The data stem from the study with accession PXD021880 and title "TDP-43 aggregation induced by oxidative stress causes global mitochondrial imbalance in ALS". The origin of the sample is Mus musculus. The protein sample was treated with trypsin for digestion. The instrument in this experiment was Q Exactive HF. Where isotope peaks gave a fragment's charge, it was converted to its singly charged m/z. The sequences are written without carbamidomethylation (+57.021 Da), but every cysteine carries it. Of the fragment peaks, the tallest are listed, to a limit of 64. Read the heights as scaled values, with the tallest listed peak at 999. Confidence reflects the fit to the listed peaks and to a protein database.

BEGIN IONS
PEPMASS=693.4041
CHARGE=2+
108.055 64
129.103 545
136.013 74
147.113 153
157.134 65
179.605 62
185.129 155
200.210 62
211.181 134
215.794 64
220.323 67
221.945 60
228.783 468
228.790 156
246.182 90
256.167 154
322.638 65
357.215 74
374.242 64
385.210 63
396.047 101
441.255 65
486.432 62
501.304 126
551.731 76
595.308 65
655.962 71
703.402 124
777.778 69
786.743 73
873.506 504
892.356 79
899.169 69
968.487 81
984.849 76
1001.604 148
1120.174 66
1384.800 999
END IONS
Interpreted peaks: 129.103 = y1-H2O; 147.113 = y1; 157.134 = a2; 185.129 = b2; 246.182 = y2; 256.167 = b3; 357.215 = y3-NH3; 374.242 = y3; 385.210 = b4; 501.304 = y9(2+); 703.402 = y6; 873.506 = y8; 1001.604 = y9
Leading candidate: LAAEKGIDLTQVK 0.99
Formula: C61H108N16O20
Mass error: +0.8 ppm
Explained intensity: 41%
Protein's organism: Mus musculus
Neutral mass: 1384.794 Da
Residues the ladder does not order: L1-A2, G6-I7, D8-T10